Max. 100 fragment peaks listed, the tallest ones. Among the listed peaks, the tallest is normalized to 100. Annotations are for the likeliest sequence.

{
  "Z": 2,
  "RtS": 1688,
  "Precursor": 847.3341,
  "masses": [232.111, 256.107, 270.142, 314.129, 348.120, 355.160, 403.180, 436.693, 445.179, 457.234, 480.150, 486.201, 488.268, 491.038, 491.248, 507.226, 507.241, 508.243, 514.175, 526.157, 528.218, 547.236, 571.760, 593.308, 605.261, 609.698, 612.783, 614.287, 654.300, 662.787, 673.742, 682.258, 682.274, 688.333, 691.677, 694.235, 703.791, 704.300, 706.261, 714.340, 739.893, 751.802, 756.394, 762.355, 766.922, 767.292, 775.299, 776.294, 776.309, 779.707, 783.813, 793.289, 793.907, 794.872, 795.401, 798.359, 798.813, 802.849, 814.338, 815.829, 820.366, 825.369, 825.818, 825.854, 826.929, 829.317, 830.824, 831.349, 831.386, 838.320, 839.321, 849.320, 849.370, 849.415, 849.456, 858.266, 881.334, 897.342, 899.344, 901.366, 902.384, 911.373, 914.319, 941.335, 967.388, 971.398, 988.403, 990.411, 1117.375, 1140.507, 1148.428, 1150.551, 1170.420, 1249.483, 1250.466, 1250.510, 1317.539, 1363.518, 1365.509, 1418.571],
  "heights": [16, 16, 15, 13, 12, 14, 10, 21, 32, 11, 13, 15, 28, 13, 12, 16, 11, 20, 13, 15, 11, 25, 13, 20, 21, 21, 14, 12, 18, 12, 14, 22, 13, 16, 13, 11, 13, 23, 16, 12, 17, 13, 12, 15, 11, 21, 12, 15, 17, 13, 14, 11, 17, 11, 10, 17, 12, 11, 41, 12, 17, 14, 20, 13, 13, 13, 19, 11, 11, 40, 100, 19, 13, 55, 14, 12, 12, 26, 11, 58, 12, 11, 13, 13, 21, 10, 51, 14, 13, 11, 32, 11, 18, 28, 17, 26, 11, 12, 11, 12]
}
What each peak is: 901.366: y8, 988.403: y9, 814.338: y7, 838.320: parent-18^2, 1148.428: y10, 445.179: b4, 1249.483: y11, 1170.420: b10-17, 654.300: y6, 706.261: b6, 486.201: y9-17^2, 673.742: y12-17^2, 682.274: y12^2, 480.150: internal C(+57.02)FGD, 1363.518: y12, 775.299: y13^2, 507.241: y5, 793.289: b7, 528.218: b5-18
Leading candidate: SGWNTC(+57.02)SSC(+57.02)FGDSTK [0.99]
Molecular formula: C68H100N20O27S2
Calculated monoisotopic mass: 1692.6508 Da
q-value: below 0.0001
Protein's organism: Homo sapiens
Precursor neutral mass: 1692.654 Da

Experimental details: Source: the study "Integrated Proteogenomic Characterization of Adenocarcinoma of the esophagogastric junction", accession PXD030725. The sample was sourced from Homo sapiens. The proteins were cleaved with trypsin. The peptides were measured on autoflex.